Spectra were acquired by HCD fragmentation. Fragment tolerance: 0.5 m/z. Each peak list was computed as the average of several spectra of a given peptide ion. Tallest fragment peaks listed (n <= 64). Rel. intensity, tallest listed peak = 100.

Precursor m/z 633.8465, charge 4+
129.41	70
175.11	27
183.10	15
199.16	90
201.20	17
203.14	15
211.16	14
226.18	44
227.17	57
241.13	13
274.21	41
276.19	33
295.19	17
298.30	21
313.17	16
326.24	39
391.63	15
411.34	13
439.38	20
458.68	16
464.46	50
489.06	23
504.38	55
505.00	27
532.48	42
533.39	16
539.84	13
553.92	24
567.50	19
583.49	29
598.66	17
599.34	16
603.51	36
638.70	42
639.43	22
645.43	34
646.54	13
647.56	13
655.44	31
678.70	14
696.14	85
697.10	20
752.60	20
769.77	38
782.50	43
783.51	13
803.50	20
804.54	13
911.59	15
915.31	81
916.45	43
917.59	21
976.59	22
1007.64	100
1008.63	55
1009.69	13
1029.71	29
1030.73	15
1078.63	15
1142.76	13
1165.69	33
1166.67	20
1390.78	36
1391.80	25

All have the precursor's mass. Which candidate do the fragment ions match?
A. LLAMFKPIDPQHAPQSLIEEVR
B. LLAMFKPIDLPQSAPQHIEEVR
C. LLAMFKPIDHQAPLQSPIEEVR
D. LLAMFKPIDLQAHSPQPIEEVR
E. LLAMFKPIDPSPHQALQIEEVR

B - LLAMFKPIDLPQSAPQHIEEVR.

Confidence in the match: very strong
Identified fragments:
- y1, 175.11
- a2, 199.16
- b2, 227.17
- y2, 274.21
- b3, 298.30
- b4-H2O, 411.34
- y12^3+, 464.46
- y8^2+, 504.38
- y4, 532.48
- y4 isotope, 533.39
- y9^2+, 539.84
- y10^2+, 583.49
- y5, 645.43
- y5 isotope, 646.54
- y12^2+, 696.14
- y13^2+, 752.60
- y20^3+, 769.77
- y6, 782.50
- y16^2+, 915.31
- y8, 1007.64
- y8 isotope, 1008.63
- b9, 1029.71
- b9 isotope, 1030.73
- y9, 1078.63
- b10, 1142.76
- y10, 1165.69
- y10 isotope, 1166.67
- y12, 1390.78
- y12 isotope, 1391.80